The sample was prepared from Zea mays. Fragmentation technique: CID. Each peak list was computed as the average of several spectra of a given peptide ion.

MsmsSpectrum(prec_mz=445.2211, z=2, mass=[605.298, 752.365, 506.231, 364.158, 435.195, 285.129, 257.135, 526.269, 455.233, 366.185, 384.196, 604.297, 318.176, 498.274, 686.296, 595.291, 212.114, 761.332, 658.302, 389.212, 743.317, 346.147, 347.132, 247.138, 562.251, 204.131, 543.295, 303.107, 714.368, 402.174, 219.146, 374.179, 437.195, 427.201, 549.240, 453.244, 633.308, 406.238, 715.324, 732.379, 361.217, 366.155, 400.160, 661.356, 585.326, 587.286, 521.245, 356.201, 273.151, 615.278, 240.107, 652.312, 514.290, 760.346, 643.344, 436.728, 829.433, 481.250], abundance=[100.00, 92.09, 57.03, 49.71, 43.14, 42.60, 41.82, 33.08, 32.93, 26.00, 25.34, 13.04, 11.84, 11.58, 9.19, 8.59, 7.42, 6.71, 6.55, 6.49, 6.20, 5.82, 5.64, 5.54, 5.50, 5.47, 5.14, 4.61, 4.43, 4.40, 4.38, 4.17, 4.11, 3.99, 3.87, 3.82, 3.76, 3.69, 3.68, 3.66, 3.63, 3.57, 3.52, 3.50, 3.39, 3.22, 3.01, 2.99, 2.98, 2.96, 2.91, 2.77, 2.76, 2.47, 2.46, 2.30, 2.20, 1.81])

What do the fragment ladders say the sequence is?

Precursor: m/z 445.2211; charge: 2+; neutral mass: 888.428 Da.

The y series goes from the C-terminus, and its starting value is water plus a proton (19.018):
y2 204.131: +185.113 = a gap that fits G + K (order open)
y? 364.158: +160.027 = a gap that fits C + G (order open)
y? 435.195: +71.037 = A
y? 506.231: +71.036 = A
y? 605.298: +99.067 = V
y? 752.365: +147.067 = F
Step from the last y ion to MH+: 137.07 = H

From a start of one proton (1.007), the b ions read from the N-terminal end:
b2 285.129: +284.122 = a gap that fits F + H (order open)
b3 384.196: +99.067 = V
b4 455.233: +71.037 = A
b5 526.269: +71.036 = A
b? 686.296: +160.027 = a gap that fits C + G (order open)
b? 743.317: +57.021 = G
Mass difference, last b ion to MH+ minus H2O: 128.11 = K

From these steps alone: HFVAA{160.027}GK.

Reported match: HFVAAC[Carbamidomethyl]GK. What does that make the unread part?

- C[Carbamidomethyl]: calculated 160.031, observed 160.027
Calculated mass 888.428 Da; observed 888.428 Da.

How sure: 99%
Ions assigned:
605.298  y6
752.365  y7
506.231  y5
364.158  y3
435.195  y4
285.129  b2
257.135  a2
526.269  b5
455.233  b4
366.185  b3-H2O
384.196  b3
318.176  int(FVA)
498.274  a5
686.296  b6
658.302  a6
389.212  int(FVAA)
743.317  b7
346.147  y3-H2O
347.132  y3-NH3
247.138  int(FV)
204.131  y2
303.107  int(AAC[Carbamidomethyl])
402.174  int(VAAC[Carbamidomethyl])
219.146  int(FV-CO)
715.324  a7
356.201  a3